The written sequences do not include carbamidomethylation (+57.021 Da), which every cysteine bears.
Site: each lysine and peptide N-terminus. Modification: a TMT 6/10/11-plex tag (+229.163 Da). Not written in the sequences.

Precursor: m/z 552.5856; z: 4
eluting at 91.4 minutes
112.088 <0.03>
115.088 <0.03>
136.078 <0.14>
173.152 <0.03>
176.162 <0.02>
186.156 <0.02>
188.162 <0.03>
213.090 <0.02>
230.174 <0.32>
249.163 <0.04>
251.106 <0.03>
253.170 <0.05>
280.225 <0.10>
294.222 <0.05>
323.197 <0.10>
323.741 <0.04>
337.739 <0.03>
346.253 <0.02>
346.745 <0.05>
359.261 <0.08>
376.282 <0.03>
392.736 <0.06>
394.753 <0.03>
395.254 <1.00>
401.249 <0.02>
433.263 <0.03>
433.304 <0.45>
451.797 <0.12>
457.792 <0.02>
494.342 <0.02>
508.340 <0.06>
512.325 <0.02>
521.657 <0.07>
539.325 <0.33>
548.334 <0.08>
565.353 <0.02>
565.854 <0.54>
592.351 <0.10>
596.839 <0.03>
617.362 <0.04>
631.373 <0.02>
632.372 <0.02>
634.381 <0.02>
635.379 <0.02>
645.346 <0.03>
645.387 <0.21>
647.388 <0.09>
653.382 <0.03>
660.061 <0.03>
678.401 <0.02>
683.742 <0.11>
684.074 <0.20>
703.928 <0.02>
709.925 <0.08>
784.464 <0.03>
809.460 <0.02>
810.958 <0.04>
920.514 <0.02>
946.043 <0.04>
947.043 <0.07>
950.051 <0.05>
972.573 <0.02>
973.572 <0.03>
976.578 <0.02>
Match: KSDILDYLRPDGK
How sure: high, 99%
PTMs: only the fixed ones | Chemical formula: C91[13C]12H170N21[15N]3O28 | Calculated monoisotopic mass: 2206.2930 Da | Precursor mass error: +9.2 ppm | Matched intensity: 74% | Backbone bonds with an ion: 12 of 12 | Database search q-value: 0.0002 | From protein: S-adenosylmethionine synthase (metK, B8FSB9) | Location: 165-177 | Neutral mass: 2206.313 Da
Annotated peaks: {"376.282": "y1 +K", "433.304": "y2 +G", "548.334": "y3 +D", "645.387": "y4 +P", "323.197": "y4(2+)", "401.249": "y5(2+) +R", "457.792": "y6(2+) +L", "539.325": "y7(2+) +Y", "596.839": "y8(2+) +D", "653.382": "y9(2+) +L", "709.925": "y10(2+) +I", "810.958": "y12(2+) +SD", "294.222": "b1(2+) +K", "337.739": "b2(2+) +S", "395.254": "b3(2+) +D", "451.797": "b4(2+) +I", "508.340": "b5(2+) +L", "565.854": "b6(2+) +D", "647.388": "b7(2+) +Y", "703.928": "b8(2+) +L", "521.657": "b9(3+) +R", "592.351": "b11(3+) +PD", "784.464": "y5-NH3", "392.736": "y5-NH3(2+)", "213.090": "int(PD)", "433.263": "int(YLR)", "112.088": "imm(R-NH3)", "136.078": "imm(Y)", "230.174": "tag ion"}

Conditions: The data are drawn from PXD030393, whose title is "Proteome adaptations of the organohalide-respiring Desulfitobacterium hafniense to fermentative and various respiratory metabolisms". Source species: Desulfitobacterium hafniense DCB-2. Recorded for this sample: strain: DCB-2; material: cells; extract: OFF-Gel peptide fraction; fraction: 07. Proteolysis was carried out with trypsin. Measured on Orbitrap Fusion Lumos (HCD).